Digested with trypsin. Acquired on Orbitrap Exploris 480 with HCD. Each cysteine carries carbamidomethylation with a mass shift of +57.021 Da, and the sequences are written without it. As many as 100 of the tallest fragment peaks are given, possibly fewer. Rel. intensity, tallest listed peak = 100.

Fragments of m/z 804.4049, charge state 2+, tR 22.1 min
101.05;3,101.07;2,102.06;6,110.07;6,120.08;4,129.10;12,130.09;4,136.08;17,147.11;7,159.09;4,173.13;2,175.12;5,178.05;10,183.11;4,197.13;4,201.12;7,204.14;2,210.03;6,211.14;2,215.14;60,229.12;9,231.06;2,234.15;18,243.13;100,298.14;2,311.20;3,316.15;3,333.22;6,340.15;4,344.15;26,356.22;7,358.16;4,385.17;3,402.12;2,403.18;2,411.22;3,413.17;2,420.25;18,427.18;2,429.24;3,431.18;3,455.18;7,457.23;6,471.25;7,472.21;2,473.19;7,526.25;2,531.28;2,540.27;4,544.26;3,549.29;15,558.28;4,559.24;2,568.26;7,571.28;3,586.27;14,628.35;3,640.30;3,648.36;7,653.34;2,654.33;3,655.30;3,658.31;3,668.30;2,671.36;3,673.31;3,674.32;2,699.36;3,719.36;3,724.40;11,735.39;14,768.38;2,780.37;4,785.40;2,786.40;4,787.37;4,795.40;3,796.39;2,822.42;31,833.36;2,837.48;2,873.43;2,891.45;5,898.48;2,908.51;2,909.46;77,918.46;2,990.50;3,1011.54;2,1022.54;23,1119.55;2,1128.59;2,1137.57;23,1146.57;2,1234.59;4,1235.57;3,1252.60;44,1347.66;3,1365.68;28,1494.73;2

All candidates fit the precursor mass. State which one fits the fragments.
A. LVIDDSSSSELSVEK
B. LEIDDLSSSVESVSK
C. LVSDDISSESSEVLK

Choose B, LEIDDLSSSVESVSK. Counting the matched b and y ions gives 3 for A, 20 for B and 2 for C.

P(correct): 99%
What each peak is: imm E (102.06), y1-H2O (129.10), y1-NH3 (130.09), y1 (147.11), internal LS-CO (173.13), internal LS-H2O (183.11), internal LS (201.12), a2 (215.14), internal ID (229.12), internal DD (231.06), y2 (234.15), b2 (243.13), internal DLS-H2O (298.14), internal DLS (316.15), y3 (333.22), internal EID-H2O (340.15), internal IDD (344.15), b3 (356.22), internal EID (358.16), internal DLSS (403.18), y4 (420.25), internal DDLS (431.18), internal IDDL (457.23), b4 (471.25), internal EIDD (473.19), y5-H2O (531.28), y5 (549.29), a5 (558.28), b5-H2O (568.26), b5 (586.27), y6 (648.36), a6 (671.36), b6 (699.36), y7 (735.39), b7-H2O (768.38), b7 (786.40), parent-H2O 2+ (795.40), y8 (822.42), y9-H2O (891.45), y9 (909.46), y10 (1022.54), y11-H2O (1119.55), y11 (1137.57), y12-H2O (1234.59), y12-NH3 (1235.57), y12 (1252.60), y13 (1365.68), y14 (1494.73)